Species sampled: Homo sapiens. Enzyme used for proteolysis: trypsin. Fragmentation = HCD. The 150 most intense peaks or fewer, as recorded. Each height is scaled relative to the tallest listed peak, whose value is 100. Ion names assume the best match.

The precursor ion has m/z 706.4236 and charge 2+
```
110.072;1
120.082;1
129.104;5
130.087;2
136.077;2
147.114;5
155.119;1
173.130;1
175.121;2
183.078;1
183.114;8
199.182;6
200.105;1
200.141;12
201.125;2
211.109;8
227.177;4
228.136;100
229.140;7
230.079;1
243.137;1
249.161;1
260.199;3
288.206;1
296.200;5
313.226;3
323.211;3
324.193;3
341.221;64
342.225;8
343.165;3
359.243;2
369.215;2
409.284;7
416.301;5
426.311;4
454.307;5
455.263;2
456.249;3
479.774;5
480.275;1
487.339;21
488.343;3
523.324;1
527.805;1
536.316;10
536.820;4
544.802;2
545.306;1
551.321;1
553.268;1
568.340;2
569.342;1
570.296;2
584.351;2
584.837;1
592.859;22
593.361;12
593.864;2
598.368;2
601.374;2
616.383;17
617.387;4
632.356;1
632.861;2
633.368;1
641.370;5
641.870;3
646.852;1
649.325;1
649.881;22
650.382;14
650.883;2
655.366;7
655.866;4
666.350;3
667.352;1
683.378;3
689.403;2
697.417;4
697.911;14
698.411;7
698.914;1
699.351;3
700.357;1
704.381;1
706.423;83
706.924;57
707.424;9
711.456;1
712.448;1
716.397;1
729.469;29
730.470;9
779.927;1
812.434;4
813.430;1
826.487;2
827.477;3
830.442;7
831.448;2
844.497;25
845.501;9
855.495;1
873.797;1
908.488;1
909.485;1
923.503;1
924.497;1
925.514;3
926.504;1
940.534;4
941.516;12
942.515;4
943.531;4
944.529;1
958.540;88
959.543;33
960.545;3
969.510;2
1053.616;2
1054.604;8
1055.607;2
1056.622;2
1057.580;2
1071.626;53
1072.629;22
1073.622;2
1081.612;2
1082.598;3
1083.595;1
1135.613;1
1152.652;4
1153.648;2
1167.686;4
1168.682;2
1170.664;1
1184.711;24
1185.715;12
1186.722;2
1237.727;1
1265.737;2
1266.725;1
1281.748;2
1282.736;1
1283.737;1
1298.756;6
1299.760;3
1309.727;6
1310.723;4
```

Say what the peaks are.
129.104 y1-H2O | 130.087 y1-NH3 | 147.114 y1 | 199.182 internal LL-CO | 200.141 a2 | 211.109 b2-NH3 | 227.177 internal LL | 228.136 b2 | 229.140 b2 13C | 230.079 internal ND | 243.137 internal LE | 260.199 y2 | 313.226 a3 | 323.211 b3-H2O | 324.193 b3-NH3 | 341.221 b3 | 342.225 b3 13C | 343.165 internal LND | 416.301 y3 | 426.311 a4 | 454.307 b4 | 455.263 internal NLLN | 456.249 internal LLND | 479.774 y8^2 | 480.275 y8^2 13C | 487.339 y4 | 488.343 y4 13C | 527.805 y9-NH3^2 | 536.316 y9^2 | 536.820 y9^2 13C | 551.321 b5-NH3 | 584.351 y10-NH3^2 | 592.859 y10^2 | 593.361 y10^2 13C | 593.864 y10^2 13C2 | 598.368 y5-H2O | 616.383 y5 | 617.387 y5 13C | 641.370 y11-NH3^2 | 641.870 y11-NH3^2 13C | 649.881 y11^2 | 650.382 y11^2 13C | 650.883 y11^2 13C2 | 666.350 b6-NH3 | 667.352 b6-NH3 13C | 683.378 b6 | 697.417 p-H2O^2 | 697.911 p-NH3^2 | 698.411 p-NH3^2 13C | 698.914 p-NH3^2 13C2 | 706.423 p^2 | 706.924 p^2 13C | 707.424 p^2 13C2 | 711.456 y6-H2O | 712.448 y6-NH3 | 729.469 y6 | 730.470 y6 13C | 826.487 y7-H2O | 827.477 y7-NH3 | 844.497 y7 | 845.501 y7 13C | 908.488 b8-NH3 | 909.485 b8-NH3 13C | 925.514 b8 | 940.534 y8-H2O | 941.516 y8-NH3 | 942.515 y8-NH3 13C | 958.540 y8 | 959.543 y8 13C | 960.545 y8 13C2 | 1053.616 y9-H2O | 1054.604 y9-NH3 | 1055.607 y9-NH3 13C | 1071.626 y9 | 1072.629 y9 13C | 1073.622 y9 13C2 | 1135.613 b10-NH3 | 1152.652 b10 | 1153.648 b10 13C | 1167.686 y10-NH3 | 1168.682 y10-NH3 13C | 1184.711 y10 | 1185.715 y10 13C | 1186.722 y10 13C2 | 1265.737 b11 | 1298.756 y11 | 1299.760 y11 13C

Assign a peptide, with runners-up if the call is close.
INLLNDLEARLK, confident

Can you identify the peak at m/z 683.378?
Peak m/z 683.378 -> b6: the first 6 residues (INLLND), charge 1+.